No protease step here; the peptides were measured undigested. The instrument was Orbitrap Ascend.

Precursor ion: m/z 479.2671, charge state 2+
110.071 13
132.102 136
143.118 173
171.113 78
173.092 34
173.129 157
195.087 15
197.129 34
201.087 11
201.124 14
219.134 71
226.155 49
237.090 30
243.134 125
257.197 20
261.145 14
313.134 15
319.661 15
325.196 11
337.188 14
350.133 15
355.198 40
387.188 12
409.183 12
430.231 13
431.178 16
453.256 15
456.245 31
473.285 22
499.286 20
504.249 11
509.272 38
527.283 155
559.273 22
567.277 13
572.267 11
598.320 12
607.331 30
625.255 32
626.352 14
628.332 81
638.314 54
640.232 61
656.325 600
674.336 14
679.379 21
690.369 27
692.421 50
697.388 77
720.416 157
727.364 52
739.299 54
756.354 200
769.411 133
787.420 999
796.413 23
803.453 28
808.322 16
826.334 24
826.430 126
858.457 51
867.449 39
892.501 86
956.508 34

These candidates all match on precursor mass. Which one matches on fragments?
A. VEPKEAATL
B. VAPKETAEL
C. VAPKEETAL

VAPKETAEL, candidate B. Per candidate, the matched b and y ions number 3 for A, 9 for B and 6 for C.

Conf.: 99%
Fragment matches:
132.10 y1
143.12 a2
171.11 b2
173.09 int. TA
201.09 int. AE
226.16 int. PK
243.13 y2-H2O
261.15 y2
337.19 int. PKE-H2O
355.20 int. PKE
430.23 int. KETA
431.18 int. ETAE
456.25 int. PKET
527.28 int. PKETA
626.35 b6
656.33 int. PKETAE
679.38 b7-H2O
690.37 y6
697.39 b7
769.41 y7-H2O
787.42 y7
826.43 b8
858.46 y8
Apparently also in the isolation window: APRQPGLM[Oxidation]A, 2+, precursor 478.75. Ions: y2 237.09, b3 325.20, b4 453.26, y5 504.25, b6 607.33, b7 720.42, b8 867.45